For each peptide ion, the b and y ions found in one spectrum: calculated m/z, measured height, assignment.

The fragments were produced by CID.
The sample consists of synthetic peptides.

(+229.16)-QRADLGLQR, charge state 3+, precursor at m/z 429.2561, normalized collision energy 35
175.119 120 y_1
257.669 70 b_2^2
293.187 20 b_3^2
303.178 30 y_2
351.201 999 y_6^2
358.229 50 b_1
386.719 20 y_7^2
407.243 130 b_5^2
416.262 50 y_3
435.753 60 b_6^2
464.770 10 y_8^2
473.283 150 y_4
492.295 200 b_7^2
514.330 20 b_2
556.325 320 b_8^2
585.367 10 b_3
586.367 330 y_5
700.394 20 b_4
701.394 30 y_6
772.431 10 y_7

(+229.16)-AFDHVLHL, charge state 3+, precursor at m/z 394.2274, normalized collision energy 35
132.102 100 y_1
269.161 80 y_2
301.207 20 b_1
309.690 280 y_5^2
350.684 999 b_4^2
367.203 20 y_6^2
382.245 230 y_3
400.219 190 b_5^2
448.276 70 b_2
456.761 260 b_6^2
481.313 270 y_4
525.290 859 b_7^2
563.303 410 b_3
618.372 30 y_5
700.362 60 b_4
799.430 40 b_5
912.514 130 b_6

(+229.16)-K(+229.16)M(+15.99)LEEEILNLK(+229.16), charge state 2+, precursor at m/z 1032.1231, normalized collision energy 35
587.428 999 b_1
603.403 999 y_3
829.571 999 y_5
958.613 999 y_6

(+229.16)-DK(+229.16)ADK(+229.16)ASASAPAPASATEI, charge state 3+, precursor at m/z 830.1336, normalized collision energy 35
345.197 31 b_1
362.192 10 y_3
444.763 72 b_4^2
520.261 10 y_5
623.392 21 b_5^2
658.911 134 b_6^2
688.351 185 y_7
702.455 62 b_2
737.945 876 b_8^2
759.388 31 y_8
773.492 124 b_3
781.461 258 b_9^2
800.941 31 y_15^2
816.980 247 b_10^2
856.441 82 y_9
858.454 10 y_16^2
865.506 41 b_11^2
888.519 51 b_4
901.025 999 b_12^2
927.478 31 y_10
985.070 258 b_14^2
1014.510 21 y_11
1028.586 124 b_15^2
1064.104 309 b_16^2
1072.602 51 y_18^2
1114.628 155 b_17^2
1179.149 41 b_18^2

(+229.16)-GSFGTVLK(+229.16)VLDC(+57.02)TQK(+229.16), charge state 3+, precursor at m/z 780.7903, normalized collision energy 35
287.192 10 b_1
374.224 40 b_2
376.276 100 y_1
504.334 50 y_2
521.292 30 b_3
578.314 30 b_4
605.382 60 y_3
624.889 539 b_8^2
674.424 270 b_9^2
679.361 120 b_5
725.429 110 y_8^2
730.966 280 b_10^2
765.413 609 y_4
788.479 829 b_11^2
831.505 50 y_10^2
868.495 60 b_12^2
880.440 210 y_5
882.029 50 y_11^2
891.514 80 b_7
910.539 90 y_12^2
919.018 70 b_13^2
983.048 130 b_14^2
984.074 90 y_13^2
993.524 210 y_6
1027.590 30 y_14^2
1092.592 999 y_7
1248.772 20 b_8
1347.840 20 b_9
1449.850 10 y_8
1575.951 30 b_11

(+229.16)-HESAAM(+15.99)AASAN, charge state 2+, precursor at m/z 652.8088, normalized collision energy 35
291.130 30 y_3
362.167 20 y_4
433.204 30 y_5
436.710 30 b_6^2
472.229 130 b_7^2
507.747 549 b_8^2
551.263 549 b_9^2
580.240 40 y_6
583.304 30 b_3
586.782 999 b_10^2
722.314 10 y_8
725.378 70 b_5
809.346 10 y_9
872.413 80 b_6
943.451 60 b_7
1014.488 90 b_8
1101.520 20 b_9
1172.557 20 b_10

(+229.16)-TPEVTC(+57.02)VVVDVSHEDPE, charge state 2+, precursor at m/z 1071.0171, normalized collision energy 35
331.218 20 b_1
513.722 10 y_9^2
557.313 20 b_3
626.242 20 y_5
656.382 30 b_4
713.274 50 y_6
757.429 20 b_5
792.864 10 y_14^2
812.342 50 y_7
826.929 30 b_13^2
891.451 260 b_14^2
905.912 10 y_16^2
917.460 40 b_6
927.369 60 y_8
948.964 999 b_15^2
997.491 200 b_16^2
1016.528 80 b_7
1026.438 50 y_9
1115.597 80 b_8
1125.506 20 y_10
1214.665 80 b_9
1329.692 110 b_10
1428.761 90 b_11
1485.653 10 y_13
1515.793 40 b_12
1810.816 20 y_16